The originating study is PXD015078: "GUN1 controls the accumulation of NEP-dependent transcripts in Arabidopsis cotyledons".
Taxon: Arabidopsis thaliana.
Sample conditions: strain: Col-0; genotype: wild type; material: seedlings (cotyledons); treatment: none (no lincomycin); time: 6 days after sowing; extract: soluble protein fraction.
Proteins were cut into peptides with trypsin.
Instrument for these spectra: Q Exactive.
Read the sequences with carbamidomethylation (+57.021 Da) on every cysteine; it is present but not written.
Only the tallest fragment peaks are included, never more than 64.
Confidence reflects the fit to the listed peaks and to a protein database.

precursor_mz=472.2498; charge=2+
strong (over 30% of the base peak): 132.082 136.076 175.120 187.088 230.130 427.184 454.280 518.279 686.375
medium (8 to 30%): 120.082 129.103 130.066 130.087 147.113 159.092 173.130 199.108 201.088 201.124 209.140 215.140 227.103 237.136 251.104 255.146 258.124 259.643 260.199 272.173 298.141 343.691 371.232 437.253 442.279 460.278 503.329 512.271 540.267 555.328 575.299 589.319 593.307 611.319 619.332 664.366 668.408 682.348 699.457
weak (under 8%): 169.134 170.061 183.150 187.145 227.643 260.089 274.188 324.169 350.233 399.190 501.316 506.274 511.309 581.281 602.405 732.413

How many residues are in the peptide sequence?
8 residues in total.

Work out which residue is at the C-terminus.
K, that is, lysine.

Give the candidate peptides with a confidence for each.
AWPEAELK
Confidence: almost certain, 99%

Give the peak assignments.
{"129.103": "y1-H2O+", "130.087": "y1-NH3+", "147.113": "y1+", "159.092": "imm(W)", "230.130": "a2+", "258.124": "b2+", "260.199": "y2+", "298.141": "int(PEA)", "343.691": "y6++", "371.232": "y3-H2O+", "427.184": "int(PEAE)", "460.278": "y4+", "540.267": "int(PEAEL)", "589.319": "y5+", "686.375": "y6+"}

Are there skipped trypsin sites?
It has none.

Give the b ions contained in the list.
b2.